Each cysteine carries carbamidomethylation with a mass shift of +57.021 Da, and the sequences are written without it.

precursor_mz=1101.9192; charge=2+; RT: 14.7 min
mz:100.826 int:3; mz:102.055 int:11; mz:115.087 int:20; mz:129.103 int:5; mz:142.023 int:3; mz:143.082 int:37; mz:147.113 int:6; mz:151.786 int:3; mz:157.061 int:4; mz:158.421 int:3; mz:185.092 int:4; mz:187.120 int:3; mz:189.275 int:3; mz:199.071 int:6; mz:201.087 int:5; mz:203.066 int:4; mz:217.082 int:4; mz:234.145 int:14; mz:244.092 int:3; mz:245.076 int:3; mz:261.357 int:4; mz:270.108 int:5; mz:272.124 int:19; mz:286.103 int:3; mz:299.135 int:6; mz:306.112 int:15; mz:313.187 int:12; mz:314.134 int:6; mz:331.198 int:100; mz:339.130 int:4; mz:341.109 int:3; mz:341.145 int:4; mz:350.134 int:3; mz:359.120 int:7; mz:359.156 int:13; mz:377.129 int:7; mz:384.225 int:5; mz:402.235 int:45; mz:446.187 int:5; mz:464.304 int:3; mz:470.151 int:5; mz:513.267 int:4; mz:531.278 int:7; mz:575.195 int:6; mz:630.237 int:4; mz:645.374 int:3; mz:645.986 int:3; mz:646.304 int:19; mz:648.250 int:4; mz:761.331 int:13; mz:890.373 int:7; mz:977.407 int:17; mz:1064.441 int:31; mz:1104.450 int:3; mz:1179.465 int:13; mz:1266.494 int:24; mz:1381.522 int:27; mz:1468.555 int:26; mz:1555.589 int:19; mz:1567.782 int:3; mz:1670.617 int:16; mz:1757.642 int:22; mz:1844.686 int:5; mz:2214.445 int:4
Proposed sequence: AAESSSDSSDSDSSEDDEAPSK
Est. probability: 0.99
PTMs: none
Formula: C82H127N23O48
Bond coverage: 20 of 21
Source protein: Nucleolar and coiled-body phosphoprotein 1 (NOLC1, Q14978)
Position in protein: 358-379
Organism: Homo sapiens
Order not fixed by the main ion series: none
Annotated peaks:
mz:100.826 int:3 "?"; mz:102.055 int:11 "imm. E"; mz:115.087 int:20 "a2"; mz:129.103 int:5 "y1-H2O"; mz:142.023 int:3 "?"; mz:143.082 int:37 "b2"; mz:147.113 int:6 "y1"; mz:151.786 int:3 "?"; mz:157.061 int:4 "?"; mz:158.421 int:3 "?"; mz:185.092 int:4 "int(PS)"; mz:187.120 int:3 "?"; mz:189.275 int:3 "?"; mz:199.071 int:6 "int(ES-H2O)"; mz:201.087 int:5 "int(AE)"; mz:203.066 int:4 "int(SD)"; mz:217.082 int:4 "int(ES)"; mz:234.145 int:14 "y2"; mz:244.092 int:3 "?"; mz:245.076 int:3 "int(ED)"; mz:261.357 int:4 "?"; mz:270.108 int:5 "?"; mz:272.124 int:19 "b3"; mz:286.103 int:3 "?"; mz:299.135 int:6 "?"; mz:306.112 int:15 "?"; mz:313.187 int:12 "y3-H2O"; mz:314.134 int:6 "?"; mz:331.198 int:100 "y3"; mz:339.130 int:4 "?"; mz:341.109 int:3 "?"; mz:341.145 int:4 "b4-H2O"; mz:350.134 int:3 "?"; mz:359.120 int:7 "?"; mz:359.156 int:13 "b4"; mz:377.129 int:7 "int(SSSD)"; mz:384.225 int:5 "y4-H2O"; mz:402.235 int:45 "y4"; mz:446.187 int:5 "b5"; mz:464.304 int:3 "?"; mz:470.151 int:5 "?"; mz:513.267 int:4 "y5-H2O"; mz:531.278 int:7 "y5"; mz:575.195 int:6 "?"; mz:630.237 int:4 "b7-H2O"; mz:645.374 int:3 "?"; mz:645.986 int:3 "?"; mz:646.304 int:19 "y6"; mz:648.250 int:4 "b7"; mz:761.331 int:13 "y7"; mz:890.373 int:7 "y8"; mz:977.407 int:17 "y9"; mz:1064.441 int:31 "y10"; mz:1104.450 int:3 "?"; mz:1179.465 int:13 "y11"; mz:1266.494 int:24 "y12"; mz:1381.522 int:27 "y13"; mz:1468.555 int:26 "y14"; mz:1555.589 int:19 "y15"; mz:1567.782 int:3 "?"; mz:1670.617 int:16 "y16"; mz:1757.642 int:22 "y17"; mz:1844.686 int:5 "y18"; mz:2214.445 int:4 "?"

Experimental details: Species sampled: Homo sapiens. The sample: material: T lymphocyte nuclei; extract: TiO2 phosphopeptide enrichment; silac mix: resting vs IL-2 stimulated 5 min. enzyme=trypsin. Dissociation method: HCD.